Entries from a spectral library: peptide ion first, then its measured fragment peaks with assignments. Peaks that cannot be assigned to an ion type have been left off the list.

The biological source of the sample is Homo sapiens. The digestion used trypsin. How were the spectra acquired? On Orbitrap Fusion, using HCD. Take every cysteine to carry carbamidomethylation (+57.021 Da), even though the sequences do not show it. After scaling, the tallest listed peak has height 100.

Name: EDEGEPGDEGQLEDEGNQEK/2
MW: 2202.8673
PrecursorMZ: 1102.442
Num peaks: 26
102.05 52 a_1
129.10 37 y_1-H2O
147.11 16 y_1
155.08 11 int PG
187.07 40 int EG
217.08 42 a_2
227.07 44 b_2-H2O
245.08 100 b_2
270.11 38 int PGD
302.10 12 int DEG
356.11 42 b_3-H2O
374.12 30 b_3
399.15 40 int EPGD
413.13 23 b_4-H2O
431.14 17 b_4
560.18 10 b_5
575.28 34 y_5
584.23 23 int PGDEGQ
704.32 33 y_6
814.35 15 y_15-NH3++
819.35 47 y_7
822.85 52 y_15++
948.40 32 y_8
1061.47 44 y_9
1246.55 15 y_11
1644.70 15 y_15
P(correct): 99%